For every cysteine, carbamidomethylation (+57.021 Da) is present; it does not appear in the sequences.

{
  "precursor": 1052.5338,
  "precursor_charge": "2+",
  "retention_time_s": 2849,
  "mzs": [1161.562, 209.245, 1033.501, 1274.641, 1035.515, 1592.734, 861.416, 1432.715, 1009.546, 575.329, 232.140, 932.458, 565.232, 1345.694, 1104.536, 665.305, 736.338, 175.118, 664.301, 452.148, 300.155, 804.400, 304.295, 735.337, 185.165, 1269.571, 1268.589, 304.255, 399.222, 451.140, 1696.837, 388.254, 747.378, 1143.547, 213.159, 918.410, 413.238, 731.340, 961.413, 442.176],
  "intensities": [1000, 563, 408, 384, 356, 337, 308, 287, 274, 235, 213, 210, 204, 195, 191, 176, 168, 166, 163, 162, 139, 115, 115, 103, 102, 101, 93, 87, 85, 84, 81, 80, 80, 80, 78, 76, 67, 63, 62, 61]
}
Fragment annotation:
175.118 y1
575.329 y4
747.378 y6
804.400 y7
861.416 y8
932.458 y9
1033.501 y10
1104.536 y11
1161.562 y12
1274.641 y13
1345.694 y14
1432.715 y15
1592.734 y16
213.159 b2
399.222 b4
1143.547 y12-H2O
185.165 a2
300.155 int. EGL
Best hit: LVEGLCSALGATAGGGDWTLR
Confidence in the match: very strong, 99%
Other possibilities: none found
Mods: only the fixed ones
Molecular formula: C90H146N26O30S
Monoisotopic mass: 2103.0419 Da
Species: Toxoplasma gondii
Order not fixed by the main ion series: L1-V2, E3-G4, G16-D17, W18-L20

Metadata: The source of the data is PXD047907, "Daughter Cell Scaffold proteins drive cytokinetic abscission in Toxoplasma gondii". This sample is of Toxoplasma gondii GT1 origin. Tachyzoite lysates immunoprecipitated with anti-HA (Protein A beads); inputs urea/trypsin digested, IPs digested with iST kit (Trypsin/LysC); nanoLC C18 90 min gradient on Q Exactive HF, DDA top20 HCD. Recorded for this sample: material: tachyzoites. The protease here was trypsin.